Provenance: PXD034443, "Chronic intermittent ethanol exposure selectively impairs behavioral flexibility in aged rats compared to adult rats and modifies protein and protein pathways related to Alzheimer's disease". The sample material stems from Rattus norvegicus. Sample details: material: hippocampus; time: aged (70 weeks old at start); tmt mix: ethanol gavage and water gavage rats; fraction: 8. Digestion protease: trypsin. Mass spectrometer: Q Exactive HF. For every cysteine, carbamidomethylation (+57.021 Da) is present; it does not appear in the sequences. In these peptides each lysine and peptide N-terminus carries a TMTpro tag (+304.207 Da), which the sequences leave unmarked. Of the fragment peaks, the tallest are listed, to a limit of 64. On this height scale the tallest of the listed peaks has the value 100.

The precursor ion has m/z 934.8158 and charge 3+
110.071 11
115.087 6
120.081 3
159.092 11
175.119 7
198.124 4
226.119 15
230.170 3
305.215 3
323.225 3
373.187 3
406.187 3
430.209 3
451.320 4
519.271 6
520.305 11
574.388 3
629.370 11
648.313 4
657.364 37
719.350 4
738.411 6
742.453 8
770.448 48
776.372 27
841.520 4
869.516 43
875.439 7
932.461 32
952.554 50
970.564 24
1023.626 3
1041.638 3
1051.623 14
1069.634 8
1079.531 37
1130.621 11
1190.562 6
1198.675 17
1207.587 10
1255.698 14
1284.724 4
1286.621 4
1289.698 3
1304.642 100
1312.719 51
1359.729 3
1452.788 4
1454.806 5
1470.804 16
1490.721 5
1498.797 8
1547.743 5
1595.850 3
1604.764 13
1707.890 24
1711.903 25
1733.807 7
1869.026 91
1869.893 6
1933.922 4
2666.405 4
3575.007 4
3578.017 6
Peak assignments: {"H immonium": 110.07, "F immonium": 120.08, "W immonium": 159.09, "y1": 175.12, "PQ-CO internal": 198.12, "PQ internal": 226.12, "tag ion": 305.22, "PQF internal": 373.19, "y3": 406.19, "PQFG internal": 430.21, "y4": 519.27, "b2": 520.31, "a3": 629.37, "y5": 648.31, "b3": 657.36, "y6": 719.35, "a4": 742.45, "b4": 770.45, "y7": 776.37, "a5": 841.52, "b5": 869.52, "y8": 875.44, "y9": 932.46, "b6-H2O": 952.55, "b6": 970.56, "a7": 1041.64, "b7-H2O": 1051.62, "b7": 1069.63, "y10": 1079.53, "y11-NH3": 1190.56, "b8": 1198.68, "y11": 1207.59, "b9": 1255.70, "a10": 1284.72, "y12-H2O": 1286.62, "y12": 1304.64, "b10": 1312.72, "a11": 1470.80, "y13": 1490.72, "b11": 1498.80, "y14": 1547.74, "b12": 1595.85, "y15": 1604.76, "y16": 1733.81, "y18": 1933.92}
Candidates:
  TNHLVTVEGGWPQFGVGAEICAR (near certain, 99%)
Calculated monoisotopic mass: 2801.4244 Da | Error: +0.4 ppm | Share of listed intensity explained: 77% | Residues whose order the peaks leave open: T1-N2, C21-A22